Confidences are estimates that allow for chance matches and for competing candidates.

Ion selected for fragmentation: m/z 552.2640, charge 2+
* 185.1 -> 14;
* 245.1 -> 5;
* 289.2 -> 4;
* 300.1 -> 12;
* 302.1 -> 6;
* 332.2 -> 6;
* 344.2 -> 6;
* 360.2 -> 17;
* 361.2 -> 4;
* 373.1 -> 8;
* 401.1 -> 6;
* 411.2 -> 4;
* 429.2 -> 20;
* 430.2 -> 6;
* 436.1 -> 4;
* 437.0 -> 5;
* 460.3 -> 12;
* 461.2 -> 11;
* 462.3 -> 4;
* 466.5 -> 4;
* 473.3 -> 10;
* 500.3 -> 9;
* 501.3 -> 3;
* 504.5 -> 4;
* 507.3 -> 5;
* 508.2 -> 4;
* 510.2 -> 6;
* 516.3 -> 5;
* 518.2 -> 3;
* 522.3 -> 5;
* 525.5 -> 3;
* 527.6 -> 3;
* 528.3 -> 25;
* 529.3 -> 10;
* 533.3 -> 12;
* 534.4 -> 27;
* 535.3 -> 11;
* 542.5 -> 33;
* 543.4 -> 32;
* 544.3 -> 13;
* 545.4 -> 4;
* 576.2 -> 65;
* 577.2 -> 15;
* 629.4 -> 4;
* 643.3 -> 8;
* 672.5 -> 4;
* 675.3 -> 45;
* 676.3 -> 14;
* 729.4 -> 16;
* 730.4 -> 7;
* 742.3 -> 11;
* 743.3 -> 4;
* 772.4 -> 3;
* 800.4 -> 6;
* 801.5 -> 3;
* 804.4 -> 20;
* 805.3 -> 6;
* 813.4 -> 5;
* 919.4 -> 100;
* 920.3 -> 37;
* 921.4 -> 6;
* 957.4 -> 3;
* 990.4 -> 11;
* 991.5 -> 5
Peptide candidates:
#1 LADEVDENAK: confident
Chemical formula: C45H74N12O20
Calculated mass: 1102.5142 Da
Mass error: -0.7 ppm
Explained intensity: 60%
Cleavages seen: 8 of 9
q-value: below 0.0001
Neutral mass: 1102.513 Da
Peak identities: b2 = 185.1 | b3 = 300.1 | y3 = 332.2 | b4-H2O = 411.2 | b4 = 429.2 | b4 iso1 = 430.2 | y8++ = 460.3 | y4 = 461.2 | y4 iso1 = 462.3 | a5 = 500.3 | b5-H2O = 510.2 | b5 = 528.3 | b5 iso1 = 529.3 | y5 = 576.2 | y5 iso1 = 577.2 | b6 = 643.3 | y6 = 675.3 | y6 iso1 = 676.3 | b7 = 772.4 | y7 = 804.4 | y7 iso1 = 805.3 | y8 = 919.4 | y8 iso1 = 920.3 | b9 = 957.4 | y9 = 990.4 | y9 iso1 = 991.5

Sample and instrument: The digestion used trypsin. These spectra were measured on LTQ Orbitrap Velos. Fragment m/z values are accurate only to about 0.5.